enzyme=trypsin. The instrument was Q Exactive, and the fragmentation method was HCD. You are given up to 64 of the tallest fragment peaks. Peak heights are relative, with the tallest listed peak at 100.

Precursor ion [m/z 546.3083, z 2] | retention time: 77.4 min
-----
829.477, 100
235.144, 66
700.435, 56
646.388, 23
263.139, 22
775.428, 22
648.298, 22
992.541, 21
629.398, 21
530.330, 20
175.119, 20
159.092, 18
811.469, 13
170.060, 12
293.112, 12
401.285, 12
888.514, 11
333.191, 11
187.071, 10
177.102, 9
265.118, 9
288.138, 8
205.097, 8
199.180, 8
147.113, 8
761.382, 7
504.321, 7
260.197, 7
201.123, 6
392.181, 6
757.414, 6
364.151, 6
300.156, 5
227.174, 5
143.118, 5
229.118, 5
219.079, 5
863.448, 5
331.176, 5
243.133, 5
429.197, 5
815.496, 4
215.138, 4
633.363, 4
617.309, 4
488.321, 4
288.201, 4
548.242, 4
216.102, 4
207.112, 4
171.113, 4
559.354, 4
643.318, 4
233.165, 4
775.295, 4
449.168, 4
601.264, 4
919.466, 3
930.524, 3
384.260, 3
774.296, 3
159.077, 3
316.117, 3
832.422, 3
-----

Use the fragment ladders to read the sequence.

Neutral precursor mass: 1090.602 Da, from m/z 546.3083 at charge 2+.

y ladder, starting at 19.018 for water plus a proton, read from the C-terminus:
y1 175.119: +156.101 = R
y2 288.201: +113.082 = L/I
y3 401.285: +113.084 = L/I
y4 530.330: +129.045 = E
y5 629.398: +99.068 = V
y6 700.435: +71.037 = A
y7 829.477: +129.042 = E
y8 992.541: +163.064 = Y
The last y ion falls 99.07 short of MH+, which corresponds to V

b series, reading in from the N-terminus, initial value a proton (1.007):
b2 263.139: +262.132 = a gap consistent with V + Y
b3 392.181: +129.042 = E

The matching sequence is VYEAVELLR, which has a calculated mass of 1090.602 Da. The steps do not tell L from I, so the letters chosen there are not shown by the ladders.

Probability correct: 0.99
Interpreted peaks: y1 = 175.119; y2 = 288.201; y3 = 401.285; y4 = 530.330; y5 = 629.398; y6 = 700.435; y7 = 829.477; y8 = 992.541; b2 = 263.139; b3 = 392.181; y3-NH3 = 384.260; y7-H2O = 811.469; a2 = 235.144; int AV-CO = 143.118; int AV = 171.113; int LL-CO = 199.180; int VE-CO = 201.123; int EL-CO = 215.138; int LL = 227.174; int VE = 229.118; int EL = 243.133; int YE-CO = 265.118; int YE = 293.112; int EAV = 300.156; int YEA = 364.151; int EAVE = 429.197
Further peaks fit a co-eluting peptide: M(+15.99)ATEVAADALGEEWK/3 at m/z 546.26, with y1 = 147.113; b2 = 219.079; y2 = 333.191; b4 = 449.168; b5 = 548.242; y5 = 648.298; y6 = 761.382; y7 = 832.422